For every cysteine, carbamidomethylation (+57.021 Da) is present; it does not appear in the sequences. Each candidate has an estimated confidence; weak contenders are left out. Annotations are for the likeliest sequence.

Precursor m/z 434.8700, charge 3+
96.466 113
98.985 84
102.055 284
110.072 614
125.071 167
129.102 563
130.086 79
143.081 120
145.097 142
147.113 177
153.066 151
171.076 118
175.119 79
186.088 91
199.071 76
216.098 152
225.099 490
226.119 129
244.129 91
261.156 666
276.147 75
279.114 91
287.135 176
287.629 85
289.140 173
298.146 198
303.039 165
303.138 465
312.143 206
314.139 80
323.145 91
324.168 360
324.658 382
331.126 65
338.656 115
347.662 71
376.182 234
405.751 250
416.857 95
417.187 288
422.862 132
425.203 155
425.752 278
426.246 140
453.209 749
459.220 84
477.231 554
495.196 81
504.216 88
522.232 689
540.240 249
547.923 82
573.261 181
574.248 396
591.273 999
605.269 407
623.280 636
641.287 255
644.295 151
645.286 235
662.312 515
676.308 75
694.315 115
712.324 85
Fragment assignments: immonium E (102.06) | immonium H (110.07) | y1-H2O (129.10) | y1-NH3 (130.09) | y1 (147.11) | internal AN (186.09) | internal NT (216.10) | b2 (225.10) | y2-NH3 (244.13) | y2 (261.16) | y5-H2O²⁺ (287.14) | y5-NH3²⁺ (287.63) | b6-H2O²⁺ (312.14) | y6-NH3²⁺ (323.15) | b3 (324.17) | internal NTD (331.13) | b7-H2O²⁺ (347.66) | y3 (376.18) | y8-NH3²⁺ (417.19) | b4 (453.21) | y4-H2O (459.22) | y4 (477.23) | b5-H2O (522.23) | b5 (540.24) | y5-H2O (573.26) | y5-NH3 (574.25) | y5 (591.27) | b6-H2O (623.28) | b6 (641.29) | y6-H2O (644.30) | y6-NH3 (645.29) | y6 (662.31) | b7-H2O (694.32) | b7 (712.32)
Plausible peptides:
#1 HSVESTANTDNK, probability 99%
Modifications: none; Calculated mass: 1301.5848 Da; Share of listed intensity explained: 69%; Bonds covered: 10 of 11; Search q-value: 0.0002; Source protein: H(+)-transporting two-sector ATPase (WBGene00113083, A0A2A6B2L3); Protein positions: 549-560; Taxon: Pristionchus pacificus; Neutral mass: 1301.588 Da; Order taken from the database: H1-S2

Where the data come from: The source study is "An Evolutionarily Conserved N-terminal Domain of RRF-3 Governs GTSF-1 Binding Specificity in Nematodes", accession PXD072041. Species in the dataset: Caenorhabditis briggsae and Pristionchus pacificus. Experimental condition: material: whole animals (gravid adults); genotype: wild type; treatment: IgG control (rabbit IgG); time: adult; extract: immunoprecipitation. Protease used: trypsin. Instrument and fragmentation method: Q Exactive Plus, HCD.